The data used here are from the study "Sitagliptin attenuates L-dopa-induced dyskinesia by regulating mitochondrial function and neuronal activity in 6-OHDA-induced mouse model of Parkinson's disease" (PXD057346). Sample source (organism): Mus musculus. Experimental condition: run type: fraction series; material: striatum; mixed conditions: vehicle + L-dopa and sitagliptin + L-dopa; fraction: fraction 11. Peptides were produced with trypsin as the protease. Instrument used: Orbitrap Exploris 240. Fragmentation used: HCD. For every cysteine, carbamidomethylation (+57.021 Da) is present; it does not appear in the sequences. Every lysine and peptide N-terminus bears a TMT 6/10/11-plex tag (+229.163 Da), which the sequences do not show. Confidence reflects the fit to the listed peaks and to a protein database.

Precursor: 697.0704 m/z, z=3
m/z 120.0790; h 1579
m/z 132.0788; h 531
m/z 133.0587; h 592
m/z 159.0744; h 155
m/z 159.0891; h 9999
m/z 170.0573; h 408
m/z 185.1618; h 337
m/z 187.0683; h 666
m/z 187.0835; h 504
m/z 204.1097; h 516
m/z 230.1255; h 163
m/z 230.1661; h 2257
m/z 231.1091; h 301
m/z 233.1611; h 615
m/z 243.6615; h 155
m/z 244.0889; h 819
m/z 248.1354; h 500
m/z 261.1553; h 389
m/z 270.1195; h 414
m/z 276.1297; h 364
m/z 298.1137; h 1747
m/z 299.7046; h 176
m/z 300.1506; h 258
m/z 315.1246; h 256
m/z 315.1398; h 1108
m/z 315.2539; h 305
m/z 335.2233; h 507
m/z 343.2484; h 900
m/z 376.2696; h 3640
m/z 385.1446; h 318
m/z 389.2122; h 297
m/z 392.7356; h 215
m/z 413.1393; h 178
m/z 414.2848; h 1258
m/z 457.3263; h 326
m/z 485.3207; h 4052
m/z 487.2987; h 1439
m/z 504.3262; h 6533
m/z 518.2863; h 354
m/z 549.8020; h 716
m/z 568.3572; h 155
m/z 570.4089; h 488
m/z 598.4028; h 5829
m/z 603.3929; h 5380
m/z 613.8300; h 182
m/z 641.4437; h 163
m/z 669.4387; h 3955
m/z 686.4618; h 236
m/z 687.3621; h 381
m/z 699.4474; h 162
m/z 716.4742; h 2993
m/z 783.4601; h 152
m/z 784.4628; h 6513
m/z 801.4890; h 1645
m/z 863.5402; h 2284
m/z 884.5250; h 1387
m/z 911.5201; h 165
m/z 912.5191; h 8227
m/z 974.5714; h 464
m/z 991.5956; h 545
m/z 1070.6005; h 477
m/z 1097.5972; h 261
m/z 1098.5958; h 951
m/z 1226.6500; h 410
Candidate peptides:
1. LAALADQWQFLVQK 99%
Elemental formula: C93[13C]8H159N21[15N]2O24
Mass error: -11.7 ppm
Bonds covered: 13 of 13
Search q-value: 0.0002
Protein: Spectrin alpha chain, non-erythrocytic 1 (Sptan1, P16546)
Protein positions: 1633-1646
Interpreted peaks: imm F = 120.0790, int. AD-CO = 159.0744, imm W = 159.0891, int. AD = 187.0683, tag ion = 230.1661, int. FL-CO = 233.1611, int. DQ = 244.0889, int. QF-CO = 248.1354, int. FL = 261.1553, int. QF = 276.1297, int. LAD = 300.1506, int. ADQ = 315.1246, int. QW = 315.1398, a_1 = 315.2539, b_1 = 343.2484, y_1 = 376.2696, int. QFL = 389.2122, b_2 = 414.2848, a_3 = 457.3263, b_3 = 485.3207, y_2-NH3 = 487.2987, y_2 = 504.3262, a_4 = 570.4089, b_4 = 598.4028, y_3 = 603.3929, a_5 = 641.4437, b_5 = 669.4387, y_4-NH3 = 699.4474, y_4 = 716.4742, b_6 = 784.4628, y_5 = 863.5402, a_7 = 884.5250, b_7 = 912.5191, y_6-NH3 = 974.5714, y_6 = 991.5956, a_8 = 1070.6005, b_8 = 1098.5958, b_9 = 1226.6500